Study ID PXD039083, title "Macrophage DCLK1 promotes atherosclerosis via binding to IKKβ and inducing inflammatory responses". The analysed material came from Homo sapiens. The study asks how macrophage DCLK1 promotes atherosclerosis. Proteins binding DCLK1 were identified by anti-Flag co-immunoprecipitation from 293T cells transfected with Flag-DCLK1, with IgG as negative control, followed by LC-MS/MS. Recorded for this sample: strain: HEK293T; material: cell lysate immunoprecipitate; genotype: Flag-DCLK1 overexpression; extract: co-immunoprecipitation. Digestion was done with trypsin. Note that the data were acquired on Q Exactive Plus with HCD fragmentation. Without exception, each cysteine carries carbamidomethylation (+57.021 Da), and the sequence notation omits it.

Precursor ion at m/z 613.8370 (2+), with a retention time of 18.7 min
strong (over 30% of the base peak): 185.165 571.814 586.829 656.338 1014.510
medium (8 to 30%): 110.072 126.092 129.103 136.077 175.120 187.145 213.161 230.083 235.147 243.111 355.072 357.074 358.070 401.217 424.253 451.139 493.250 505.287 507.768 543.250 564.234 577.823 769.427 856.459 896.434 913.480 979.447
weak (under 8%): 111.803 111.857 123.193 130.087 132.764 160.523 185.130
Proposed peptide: LVTGSLIACHR [0.99]
Modified residues: only the fixed ones
Elemental formula: C52H91N17O15S
Precursor mass error: -0.6 ppm
Bonds covered: 7 of 10
Protein: Ubiquitin carboxyl-terminal hydrolase 24 (USP24, Q9UPU5)
Residues: 671-681
Species: Homo sapiens
Precursor neutral mass: 1225.659 Da
Peaks accounted for: 175.12 y1; 543.25 y4; 656.34 y5; 769.43 y6; 856.46 y7; 913.48 y8; 1014.51 y9; 507.77 y9^2; 213.16 b2; 896.43 y8-NH3; 185.17 a2; 185.13 internal-IA; 110.07 Imm-H